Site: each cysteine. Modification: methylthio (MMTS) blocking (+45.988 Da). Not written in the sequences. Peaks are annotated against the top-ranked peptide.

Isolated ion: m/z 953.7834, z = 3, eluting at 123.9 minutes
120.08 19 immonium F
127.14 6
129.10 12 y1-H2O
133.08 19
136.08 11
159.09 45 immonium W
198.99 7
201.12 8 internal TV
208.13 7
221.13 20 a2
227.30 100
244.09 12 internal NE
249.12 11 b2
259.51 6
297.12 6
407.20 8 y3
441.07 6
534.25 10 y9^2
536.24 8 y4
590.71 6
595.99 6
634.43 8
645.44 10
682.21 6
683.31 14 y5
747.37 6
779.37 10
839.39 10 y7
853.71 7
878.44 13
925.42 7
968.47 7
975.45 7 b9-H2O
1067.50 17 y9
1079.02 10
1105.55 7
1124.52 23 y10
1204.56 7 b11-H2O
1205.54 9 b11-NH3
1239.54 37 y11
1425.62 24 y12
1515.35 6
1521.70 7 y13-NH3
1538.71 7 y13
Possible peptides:
1) TFNEALDTTQTVIWN[+0.9840]GPMGVFEMEK	probable, 90%
Chemical formula: C127H191N29O42S2; Monoisotopic mass: 2858.3143 Da; Mass error: +4.9 ppm; Share of listed intensity explained: 53%; Backbone bonds with an ion: 10 of 24; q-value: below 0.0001; Measured neutral mass: 2858.328 Da; Order taken from the database: T1-F2, N3-V12, P17-M18, G19-V20, M23-K25

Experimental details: The sample originates from Arabidopsis thaliana. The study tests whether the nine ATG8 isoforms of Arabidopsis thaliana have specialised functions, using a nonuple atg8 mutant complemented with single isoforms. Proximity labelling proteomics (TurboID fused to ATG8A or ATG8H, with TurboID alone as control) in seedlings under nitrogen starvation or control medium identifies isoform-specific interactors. Sample conditions: strain: Col-0; material: seedlings, 7-day-old; extract: streptavidin pull-down of biotinylated proteins, on-bead trypsin digest. Proteins were proteolysed with trypsin. Recorded with HCD fragmentation (instrument: Orbitrap Exploris 480).